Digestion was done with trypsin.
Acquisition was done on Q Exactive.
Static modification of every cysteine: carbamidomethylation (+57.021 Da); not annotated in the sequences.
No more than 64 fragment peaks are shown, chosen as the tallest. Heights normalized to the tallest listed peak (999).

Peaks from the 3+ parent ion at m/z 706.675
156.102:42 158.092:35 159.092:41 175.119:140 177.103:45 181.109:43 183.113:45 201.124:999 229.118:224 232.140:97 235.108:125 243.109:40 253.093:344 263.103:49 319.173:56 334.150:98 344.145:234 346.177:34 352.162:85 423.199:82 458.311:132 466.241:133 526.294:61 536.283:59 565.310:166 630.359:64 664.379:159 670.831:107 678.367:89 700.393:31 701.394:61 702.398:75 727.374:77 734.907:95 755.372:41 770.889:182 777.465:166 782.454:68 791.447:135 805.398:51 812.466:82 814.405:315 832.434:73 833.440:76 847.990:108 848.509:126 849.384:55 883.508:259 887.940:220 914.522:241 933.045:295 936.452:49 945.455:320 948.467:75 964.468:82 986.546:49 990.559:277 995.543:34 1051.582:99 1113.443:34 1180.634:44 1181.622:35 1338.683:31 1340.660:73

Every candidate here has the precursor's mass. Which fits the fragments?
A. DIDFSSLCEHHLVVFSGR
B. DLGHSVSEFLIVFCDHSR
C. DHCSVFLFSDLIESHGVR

Choose A, DIDFSSLCEHHLVVFSGR.

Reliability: confident, 99%
Interpreted peaks: 158.092 -> y(1)-NH3; 175.119 -> y(1); 201.124 -> a(2); 229.118 -> b(2); 232.140 -> y(2); 235.108 -> internal FS; 263.103 -> internal DF; 319.173 -> y(3); 344.145 -> b(3); 466.241 -> y(4); 526.294 -> y(9)(2+); 565.310 -> y(5); 664.379 -> y(6); 670.831 -> y(11)(2+); 727.374 -> y(12)(2+); 770.889 -> y(13)(2+); 777.465 -> y(7); 805.398 -> y(14)-H2O(2+); 814.405 -> y(14)(2+); 887.940 -> y(15)(2+); 914.522 -> y(8); 936.452 -> y(16)-H2O(2+); 945.455 -> y(16)(2+); 1051.582 -> y(9); 1180.634 -> y(10); 1340.660 -> y(11)